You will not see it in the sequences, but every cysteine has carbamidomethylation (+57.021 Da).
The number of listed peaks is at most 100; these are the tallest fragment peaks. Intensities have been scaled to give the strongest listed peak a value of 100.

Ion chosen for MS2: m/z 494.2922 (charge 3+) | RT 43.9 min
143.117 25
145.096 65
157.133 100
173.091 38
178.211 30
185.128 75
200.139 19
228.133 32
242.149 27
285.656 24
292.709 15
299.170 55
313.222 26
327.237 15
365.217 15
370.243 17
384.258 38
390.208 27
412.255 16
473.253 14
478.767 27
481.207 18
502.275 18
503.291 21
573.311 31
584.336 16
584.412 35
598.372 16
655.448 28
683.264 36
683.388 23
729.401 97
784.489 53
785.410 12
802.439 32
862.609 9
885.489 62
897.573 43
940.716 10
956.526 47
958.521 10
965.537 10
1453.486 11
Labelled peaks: y3 365.22 | y4 502.28 | y5 573.31 | y7 729.40 | y9 885.49 | y10 956.53 | y10++ 478.77 | b2 185.13 | b3 242.15 | b5 412.26 | y2-H2O 200.14 | a2 157.13 | a5 384.26 | internal GLG 228.13 | internal AGLG 299.17
Top hit: LAGLGLAGVGVAHFAK (confident)
Chemical formula: C69H113N19O17 | Explained intensity: 49% | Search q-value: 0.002 | Stretches of unproven order: L1-A2, L4-G5, G8-V9, G10-V11, F14-K16

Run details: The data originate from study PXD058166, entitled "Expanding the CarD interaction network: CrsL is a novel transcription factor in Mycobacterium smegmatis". Sample: Mycolicibacterium smegmatis. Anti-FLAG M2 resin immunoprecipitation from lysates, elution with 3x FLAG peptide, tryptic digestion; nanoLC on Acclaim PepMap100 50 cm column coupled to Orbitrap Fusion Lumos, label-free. Recorded for this sample: material: cells; genotype: CarD-FLAG; treatment: anhydrotetracycline induction; dose: 1 ng/mL anhydrotetracycline; time: stationary phase (24 h); medium: Middlebrook 7H9 with 0.2% glycerol and 0.05% Tween 80; extract: anti-FLAG immunoprecipitation eluate. The digestion used trypsin. Instrument: Orbitrap Fusion Lumos; fragmentation: HCD.